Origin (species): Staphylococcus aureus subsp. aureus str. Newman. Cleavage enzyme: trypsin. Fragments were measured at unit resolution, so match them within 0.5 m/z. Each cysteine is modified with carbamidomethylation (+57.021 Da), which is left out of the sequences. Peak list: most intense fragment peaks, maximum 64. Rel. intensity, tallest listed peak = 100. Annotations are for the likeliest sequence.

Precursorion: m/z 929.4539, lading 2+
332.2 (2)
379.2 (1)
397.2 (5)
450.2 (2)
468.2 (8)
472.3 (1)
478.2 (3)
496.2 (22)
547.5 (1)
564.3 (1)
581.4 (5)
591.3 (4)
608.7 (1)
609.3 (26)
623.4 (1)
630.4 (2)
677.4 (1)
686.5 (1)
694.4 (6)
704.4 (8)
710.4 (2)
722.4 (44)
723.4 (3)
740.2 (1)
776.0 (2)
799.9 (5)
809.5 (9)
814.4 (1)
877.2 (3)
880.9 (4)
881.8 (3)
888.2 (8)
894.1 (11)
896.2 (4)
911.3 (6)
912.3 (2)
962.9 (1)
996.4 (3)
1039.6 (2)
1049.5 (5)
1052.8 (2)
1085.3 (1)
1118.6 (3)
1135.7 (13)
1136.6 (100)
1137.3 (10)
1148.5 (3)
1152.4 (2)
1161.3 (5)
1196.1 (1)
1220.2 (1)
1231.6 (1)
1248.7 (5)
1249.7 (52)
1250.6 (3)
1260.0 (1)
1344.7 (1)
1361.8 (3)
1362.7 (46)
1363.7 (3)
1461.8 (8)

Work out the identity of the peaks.
332.2  y2
710.4  y6
809.5  y7
1136.6  y10
1249.7  y11
1362.7  y12
1461.8  y13
799.9  y14^2+
397.2  b4
496.2  b5
609.3  b6
722.4  b7
1049.5  b10
1148.5  b11
1118.6  y10-H2O
1344.7  y12-H2O
379.2  b4-H2O
478.2  b5-H2O
591.3  b6-H2O
704.4  b7-H2O
468.2  a5
581.4  a6
694.4  a7
723.4  b7 iso1
1250.6  y11 iso1
1363.7  y12 iso1

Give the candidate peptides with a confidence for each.
* SGDHVILPDDVYGGTFR[+10.0083] (prob. 99%)

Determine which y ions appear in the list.
y2, y6, y7, y10, y11, y12, y13 and y14.

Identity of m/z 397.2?
At m/z 397.2 the ion is b4, which denotes the first 4 residues (SGDH), charge 1+.